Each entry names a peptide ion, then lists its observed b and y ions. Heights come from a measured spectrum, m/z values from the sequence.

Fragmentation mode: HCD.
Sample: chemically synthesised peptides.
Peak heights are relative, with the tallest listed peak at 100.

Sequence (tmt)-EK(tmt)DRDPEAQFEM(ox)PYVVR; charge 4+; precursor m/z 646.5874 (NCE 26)
1. [175.119:35] (y1)
2. [274.187:7] (y2)
3. [317.190:26] (y5(2+))
4. [359.213:6] (b1)
5. [368.213:44] (b5(3+))
6. [373.256:15] (y3)
7. [390.707:4] (y6(2+))
8. [416.252:11] (b3(2+))
9. [443.579:17] (b7(3+))
10. [467.258:11] (b8(3+))
11. [494.303:2] (b4(2+))
12. [509.944:83] (b9(3+))
13. [536.319:22] (y4)
14. [551.816:37] (b5(2+))
15. [558.967:41] (b10(3+))
16. [601.981:94] (b11(3+))
17. [633.372:100] (y5)
18. [650.993:20] (b12(3+))

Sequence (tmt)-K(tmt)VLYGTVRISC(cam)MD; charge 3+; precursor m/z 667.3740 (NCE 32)
1. [134.045:8] (y1)
2. [265.085:12] (y2)
3. [294.218:36] (b1(2+))
4. [343.752:61] (b2(2+))
5. [400.294:100] (b3(2+))
6. [425.116:6] (y3)
7. [481.826:31] (b4(2+))
8. [510.336:12] (b5(2+))
9. [560.860:18] (b6(2+))
10. [610.394:29] (b7(2+))
11. [688.445:6] (b8(2+))
12. [868.518:8] (b11(2+))
13. [1038.471:16] (y9)
14. [1201.534:16] (y10)
15. [1314.618:7] (y11)
16. [1413.687:4] (y12)

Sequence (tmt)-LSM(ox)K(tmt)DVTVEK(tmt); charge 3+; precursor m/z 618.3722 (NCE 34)
1. [343.254:39] (b1)
2. [376.276:68] (y1)
3. [430.286:14] (b2)
4. [467.793:5] (b4(2+))
5. [505.318:36] (y2)
6. [525.307:100] (b5(2+))
7. [574.841:33] (b6(2+))
8. [604.387:47] (y3)
9. [625.365:23] (b7(2+))
10. [638.897:20] (y7(2+))
11. [674.899:6] (b8(2+))
12. [705.434:39] (y4)
13. [712.415:5] (y8(2+))
14. [739.420:11] (b9(2+))
15. [755.931:23] (y9(2+))
16. [804.503:55] (y5)
17. [919.530:6] (y6)

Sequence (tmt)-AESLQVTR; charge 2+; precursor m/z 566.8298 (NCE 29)
1. [175.119:93] (y1)
2. [276.167:8] (y2)
3. [301.207:29] (b1)
4. [375.235:4] (y3)
5. [430.250:47] (b2)
6. [503.294:5] (y4)
7. [517.282:25] (b3)
8. [616.378:10] (y5)
9. [630.366:39] (b4)
10. [703.410:43] (y6)
11. [758.425:100] (b5)
12. [832.452:34] (y7)
13. [857.493:69] (b6)
14. [958.541:63] (b7)

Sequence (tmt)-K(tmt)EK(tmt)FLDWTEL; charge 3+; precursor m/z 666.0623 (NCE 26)
1. [132.102:17] (y1)
2. [261.145:10] (y2)
3. [294.218:7] (b1(2+))
4. [358.739:10] (b2(2+))
5. [362.192:10] (y3)
6. [537.368:10] (b3(2+))
7. [548.271:13] (y4)
8. [610.902:10] (b4(2+))
9. [667.444:27] (b5(2+))
10. [724.958:100] (b6(2+))
11. [817.997:30] (b7(2+))
12. [868.521:43] (b8(2+))
13. [933.042:20] (b9(2+))

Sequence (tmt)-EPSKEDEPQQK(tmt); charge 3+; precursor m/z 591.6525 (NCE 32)
1. [252.671:5] (y2(2+))
2. [365.226:100] (y4(2+))
3. [376.276:33] (y1)
4. [458.235:5] (b6(2+))
5. [504.334:53] (y2)
6. [522.756:5] (b7(2+))
7. [543.298:6] (b3)
8. [632.393:22] (y3)
9. [729.446:53] (y4)
10. [800.435:5] (b5)
11. [915.462:7] (b6)
12. [1044.505:26] (b7)

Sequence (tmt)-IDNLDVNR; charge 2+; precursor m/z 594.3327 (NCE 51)
1. [175.119:100] (y1)
2. [289.162:16] (y2)
3. [343.254:25] (b1)
4. [388.230:65] (y3)
5. [458.281:88] (b2)
6. [503.257:5] (y4)
7. [572.324:76] (b3)
8. [616.341:2] (y5)
9. [685.408:9] (b4)
10. [730.384:9] (y6)
11. [800.435:28] (b5)
12. [845.411:2] (y7)

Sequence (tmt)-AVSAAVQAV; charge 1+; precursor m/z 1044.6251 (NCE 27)
1. [301.207:10] (b1)
2. [317.182:3] (y3)
3. [400.276:27] (b2)
4. [487.308:16] (b3)
5. [558.345:33] (b4)
6. [629.382:76] (b5)
7. [645.357:1] (y7)
8. [728.450:100] (b6)
9. [744.425:1] (y8)
10. [856.509:68] (b7)
11. [927.546:53] (b8)

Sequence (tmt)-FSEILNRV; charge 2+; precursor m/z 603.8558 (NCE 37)
1. [118.086:3] (y1)
2. [274.187:8] (y2)
3. [377.239:34] (b1)
4. [388.230:8] (y3)
5. [464.271:14] (b2)
6. [501.314:8] (y4)
7. [545.316:47] (b7(2+))
8. [593.313:100] (b3)
9. [614.398:33] (y5)
10. [706.397:87] (b4)
11. [743.441:7] (y6)
12. [819.481:41] (b5)
13. [830.473:32] (y7)
14. [933.524:16] (b6)

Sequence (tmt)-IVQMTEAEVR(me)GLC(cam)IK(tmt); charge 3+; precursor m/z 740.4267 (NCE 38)
1. [325.199:4] (y3(2+))
2. [343.254:76] (b1)
3. [376.276:36] (y1)
4. [442.323:37] (b2)
5. [489.360:14] (y2)
6. [495.310:2] (y6(2+))
7. [544.844:100] (y7(2+))
8. [570.381:30] (b3)
9. [609.366:3] (y8(2+))
10. [644.884:24] (y9(2+))
11. [649.390:26] (y3)
12. [700.892:5] (b10(2+))
13. [701.422:19] (b4)
14. [709.405:3] (y10(2+))
15. [759.929:11] (y11(2+))
16. [762.474:11] (y4)
17. [802.469:10] (b5)
18. [819.496:41] (y5)
19. [825.449:13] (y12(2+))
20. [865.960:6] (b13(2+))
21. [889.479:21] (y13(2+))
22. [922.502:3] (b14(2+))
23. [931.512:25] (b6)
24. [939.013:43] (y14(2+))
25. [1002.549:11] (b7)
26. [1131.592:29] (b8)
27. [1230.660:5] (b9)

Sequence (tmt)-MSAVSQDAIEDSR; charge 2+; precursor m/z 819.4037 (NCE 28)
1. [175.119:6] (y1)
2. [262.151:100] (y2)
3. [361.211:17] (b1)
4. [377.178:8] (y3)
5. [448.243:8] (b2)
6. [519.280:10] (b3)
7. [618.348:19] (b4)
8. [690.342:38] (y6)
9. [705.380:5] (b5)
10. [948.466:35] (b7)
11. [1019.503:11] (b8)
12. [1020.459:13] (y9)
13. [1119.528:8] (y10)
14. [1132.587:7] (b9)
15. [1190.565:5] (y11)
16. [1261.630:8] (b10)
17. [1277.597:11] (y12)
18. [1376.656:43] (b11)